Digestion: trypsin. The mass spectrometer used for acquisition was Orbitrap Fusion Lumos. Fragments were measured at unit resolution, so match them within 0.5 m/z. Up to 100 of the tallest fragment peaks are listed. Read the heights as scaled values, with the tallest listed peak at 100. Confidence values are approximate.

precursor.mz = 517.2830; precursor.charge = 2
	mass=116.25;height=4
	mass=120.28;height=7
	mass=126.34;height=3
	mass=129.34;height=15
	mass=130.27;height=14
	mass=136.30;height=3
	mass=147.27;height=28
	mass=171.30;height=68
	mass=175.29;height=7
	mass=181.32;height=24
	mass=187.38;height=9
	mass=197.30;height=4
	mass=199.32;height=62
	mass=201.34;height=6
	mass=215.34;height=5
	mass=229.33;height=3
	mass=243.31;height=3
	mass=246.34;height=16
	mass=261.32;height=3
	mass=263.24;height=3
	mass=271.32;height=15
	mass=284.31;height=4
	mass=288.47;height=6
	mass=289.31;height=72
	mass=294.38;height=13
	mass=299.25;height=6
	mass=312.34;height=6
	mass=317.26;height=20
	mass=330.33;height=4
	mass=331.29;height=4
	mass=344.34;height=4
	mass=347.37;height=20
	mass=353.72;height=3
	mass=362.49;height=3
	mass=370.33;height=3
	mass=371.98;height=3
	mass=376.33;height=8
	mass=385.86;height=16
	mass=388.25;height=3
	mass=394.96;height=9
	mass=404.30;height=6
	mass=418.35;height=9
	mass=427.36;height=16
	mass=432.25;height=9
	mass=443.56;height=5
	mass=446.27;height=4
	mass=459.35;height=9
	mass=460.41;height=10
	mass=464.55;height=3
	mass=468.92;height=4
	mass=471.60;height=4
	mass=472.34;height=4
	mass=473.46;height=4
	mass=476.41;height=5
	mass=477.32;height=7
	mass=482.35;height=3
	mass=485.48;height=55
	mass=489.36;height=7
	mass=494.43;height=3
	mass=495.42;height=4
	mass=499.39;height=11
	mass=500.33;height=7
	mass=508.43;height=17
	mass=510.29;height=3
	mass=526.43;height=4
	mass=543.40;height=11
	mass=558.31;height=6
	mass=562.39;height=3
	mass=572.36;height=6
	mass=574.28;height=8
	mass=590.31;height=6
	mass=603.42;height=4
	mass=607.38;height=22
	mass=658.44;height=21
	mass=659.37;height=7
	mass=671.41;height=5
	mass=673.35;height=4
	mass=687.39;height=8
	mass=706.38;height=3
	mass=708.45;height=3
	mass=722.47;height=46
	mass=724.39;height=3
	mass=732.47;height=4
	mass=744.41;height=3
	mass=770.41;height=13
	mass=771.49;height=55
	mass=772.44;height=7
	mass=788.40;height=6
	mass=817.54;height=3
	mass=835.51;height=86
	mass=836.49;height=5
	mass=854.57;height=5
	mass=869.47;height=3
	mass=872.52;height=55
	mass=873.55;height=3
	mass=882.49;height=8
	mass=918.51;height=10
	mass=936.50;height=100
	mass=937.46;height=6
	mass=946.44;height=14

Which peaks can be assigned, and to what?
147.27 [y1 +K], 246.34 [y2 +V], 347.37 [y3 +T], 460.41 [y4 +L], 607.38 [y5 +M(ox)], 722.47 [y6 +D], 835.51 [y7 +L], 418.35 [y7^2], 936.50 [y8 +T], 199.32 [b2 +PT], 312.34 [b3 +L], 427.36 [b4 +D], 687.39 [b6 +M(ox)L], 330.33 [y3-NH3], 817.54 [y7-H2O], 181.32 [b2-H2O], 294.38 [b3-H2O], 770.41 [b7-H2O], 869.47 [b8-H2O], 171.30 [a2], 284.31 [a3], 508.43 [precursor-H2O^2], 836.49 [y7 13C], 937.46 [y8 13C]

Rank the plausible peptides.
PTLDM(ox)LTVK
Assignment confidence: firm

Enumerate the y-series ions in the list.
y1, y2, y3, y4, y5, y6, y7 and y8.

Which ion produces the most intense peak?
m/z 936.50, ion y8, the last 8 residues (TLDMLTVK), charge 1+.